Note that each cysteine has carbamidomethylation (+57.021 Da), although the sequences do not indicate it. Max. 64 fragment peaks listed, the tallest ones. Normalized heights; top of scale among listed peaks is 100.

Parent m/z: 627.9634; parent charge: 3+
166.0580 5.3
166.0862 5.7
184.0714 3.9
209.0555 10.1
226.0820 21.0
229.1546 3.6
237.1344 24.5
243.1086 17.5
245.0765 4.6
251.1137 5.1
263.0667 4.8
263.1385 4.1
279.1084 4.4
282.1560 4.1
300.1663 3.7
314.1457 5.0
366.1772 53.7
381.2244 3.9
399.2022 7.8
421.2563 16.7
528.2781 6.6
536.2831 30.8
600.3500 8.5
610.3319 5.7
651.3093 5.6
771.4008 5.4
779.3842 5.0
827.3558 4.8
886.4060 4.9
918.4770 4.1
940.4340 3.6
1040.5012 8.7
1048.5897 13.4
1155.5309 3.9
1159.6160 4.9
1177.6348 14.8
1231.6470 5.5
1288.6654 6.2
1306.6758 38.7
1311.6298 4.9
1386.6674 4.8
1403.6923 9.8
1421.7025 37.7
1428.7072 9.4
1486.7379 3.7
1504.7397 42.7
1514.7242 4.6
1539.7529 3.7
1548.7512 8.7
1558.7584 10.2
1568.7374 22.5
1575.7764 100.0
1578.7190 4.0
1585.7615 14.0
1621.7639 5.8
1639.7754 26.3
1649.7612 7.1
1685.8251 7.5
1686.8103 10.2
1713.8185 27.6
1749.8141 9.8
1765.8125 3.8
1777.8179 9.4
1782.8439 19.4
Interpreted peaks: y1 +F = 166.0862, y3 +RV = 421.2563, y4 +D = 536.2831, y5 +D = 651.3093, y8 +IKR = 1048.5897, y9 +E = 1177.6348, y10 +E = 1306.6758, y11 +D = 1421.7025, y12 +M[+15.9949] = 1568.7374, y13 +A = 1639.7754, b2 +NQ = 243.1086, b3 +A = 314.1457, y7-NH3 = 918.4770, y9-H2O = 1159.6160, y10-H2O = 1288.6654, y11-H2O = 1403.6923, y12-CH4SO = 1504.7397, y13-CH4SO = 1575.7764, y13-H2O = 1621.7639, y14-H2O = 1749.8141, b2-NH3 = 226.0820
Candidate peptides: {"NQAM[+15.9949]DEEIKRDDRVF": "very high"}
PTMs: oxidation on M4
Calculated monoisotopic mass: 1880.8687 Da
Error: -0.2 ppm
Bonds covered: 10 of 14
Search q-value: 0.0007
Source protein: Pyruvate dehydrogenase E1 component subunit beta, mitochondrial (pdhb-1, O44451)
Organism: Caenorhabditis elegans
Neutral mass: 1880.868 Da
Stretches of unproven order: N1-Q2, I8-R10, R13-V14

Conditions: The sample under study is from Caenorhabditis elegans. Protein digestion was performed with chymotrypsin.